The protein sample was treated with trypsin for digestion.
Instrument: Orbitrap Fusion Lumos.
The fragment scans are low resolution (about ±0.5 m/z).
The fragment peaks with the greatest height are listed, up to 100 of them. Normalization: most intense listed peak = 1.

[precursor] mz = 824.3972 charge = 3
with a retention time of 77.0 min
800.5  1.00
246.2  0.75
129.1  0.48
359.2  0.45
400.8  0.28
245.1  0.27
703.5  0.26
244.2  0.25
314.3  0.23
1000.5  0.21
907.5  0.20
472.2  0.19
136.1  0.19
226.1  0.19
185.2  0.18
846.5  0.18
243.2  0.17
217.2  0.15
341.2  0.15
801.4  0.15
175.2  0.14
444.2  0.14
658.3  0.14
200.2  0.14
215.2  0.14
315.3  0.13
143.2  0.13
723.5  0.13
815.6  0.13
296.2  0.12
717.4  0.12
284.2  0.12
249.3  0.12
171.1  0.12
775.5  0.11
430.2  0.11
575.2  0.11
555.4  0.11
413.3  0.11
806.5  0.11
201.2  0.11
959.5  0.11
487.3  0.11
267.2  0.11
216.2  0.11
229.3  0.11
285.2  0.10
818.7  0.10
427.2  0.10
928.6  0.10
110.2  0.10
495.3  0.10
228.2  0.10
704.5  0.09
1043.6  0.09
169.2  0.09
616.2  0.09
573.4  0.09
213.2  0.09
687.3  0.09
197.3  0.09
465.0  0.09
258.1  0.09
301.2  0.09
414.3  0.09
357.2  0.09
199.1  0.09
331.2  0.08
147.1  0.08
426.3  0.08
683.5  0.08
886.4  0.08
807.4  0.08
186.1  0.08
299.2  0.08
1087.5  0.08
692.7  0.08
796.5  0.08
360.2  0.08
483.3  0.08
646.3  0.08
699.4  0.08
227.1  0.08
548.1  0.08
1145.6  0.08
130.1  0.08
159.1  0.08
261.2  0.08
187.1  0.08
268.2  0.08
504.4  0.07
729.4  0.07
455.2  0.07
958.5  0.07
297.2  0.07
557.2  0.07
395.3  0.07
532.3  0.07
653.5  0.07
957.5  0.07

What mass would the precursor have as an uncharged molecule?
From (m/z − 1.00728) × 3 we get 2470.170 Da.

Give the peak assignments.
175.2 is y1 +R, 246.2 is y2 +A, 575.2 is y5 +TLD, 646.3 is y6 +A, 703.5 is y7 +G, 800.5 is y8 +P, 928.6 is y9 +K, 465.0 is y9(2+), 1043.6 is y10 +D, 907.5 is y16(2+), 1000.5 is y17(2+) +W, 245.1 is b2 +DE, 359.2 is b3 +N, 472.2 is b4 +I, 958.5 is b7 +WYH, 1087.5 is b8 +E, 228.2 is y2-H2O, 455.2 is b4-NH3, 331.2 is a3, 444.2 is a4, 658.3 is b5 or b10(2+), 818.7 is parent-H2O(3+), 110.2 is H immonium, 136.1 is Y immonium, 159.1 is W immonium, 360.2 is b3 iso1, 704.5 is y7 iso1, 801.4 is y8 iso1

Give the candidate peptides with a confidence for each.
DENIWYHEIDLDKPGATLDAR, 99%

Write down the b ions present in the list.
b2, b3, b4, b7 and b8.